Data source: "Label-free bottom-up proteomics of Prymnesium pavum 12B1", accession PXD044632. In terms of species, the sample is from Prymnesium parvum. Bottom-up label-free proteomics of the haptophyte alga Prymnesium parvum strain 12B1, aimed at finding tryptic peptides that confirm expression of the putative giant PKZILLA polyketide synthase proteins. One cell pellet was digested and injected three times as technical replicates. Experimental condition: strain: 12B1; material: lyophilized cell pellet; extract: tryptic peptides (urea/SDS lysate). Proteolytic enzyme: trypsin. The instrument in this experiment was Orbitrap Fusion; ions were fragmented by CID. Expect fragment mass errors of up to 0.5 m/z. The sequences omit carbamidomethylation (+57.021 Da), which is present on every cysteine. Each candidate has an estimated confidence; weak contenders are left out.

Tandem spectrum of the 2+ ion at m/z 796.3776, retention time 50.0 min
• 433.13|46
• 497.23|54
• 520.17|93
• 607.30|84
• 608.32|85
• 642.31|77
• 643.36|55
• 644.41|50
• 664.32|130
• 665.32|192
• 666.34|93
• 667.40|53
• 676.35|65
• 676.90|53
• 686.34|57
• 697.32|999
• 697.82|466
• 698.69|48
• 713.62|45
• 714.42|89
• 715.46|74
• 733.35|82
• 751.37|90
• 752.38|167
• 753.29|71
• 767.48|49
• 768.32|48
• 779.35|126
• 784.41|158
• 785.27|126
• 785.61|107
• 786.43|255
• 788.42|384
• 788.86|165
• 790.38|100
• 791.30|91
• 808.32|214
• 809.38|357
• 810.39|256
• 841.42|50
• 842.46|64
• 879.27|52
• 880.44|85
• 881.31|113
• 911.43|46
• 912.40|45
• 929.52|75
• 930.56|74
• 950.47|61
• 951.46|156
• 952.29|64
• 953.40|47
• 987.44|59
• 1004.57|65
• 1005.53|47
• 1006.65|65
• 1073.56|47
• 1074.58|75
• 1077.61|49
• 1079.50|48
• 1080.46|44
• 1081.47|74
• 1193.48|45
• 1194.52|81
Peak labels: y3 = 433.13, y4 = 520.17, y5 = 607.30, b7 = 642.31, y6 = 664.32, y7-H2O = 733.35, y7 = 751.37, b9 = 784.41, y8-H2O = 790.38, y8 = 808.32, b10 = 841.42, y9 = 879.27, y10 = 950.47, y11 = 1079.50
Candidates, best first:
#1 AVASALEAAGSGSSEER | 99%
Molecular formula: C63H106N20O28
Bond coverage: 9 of 16
Source protein: Uncharacterized protein (AB1Y20_007492, A0AB34IVK8)
Observed mass: 1590.741 Da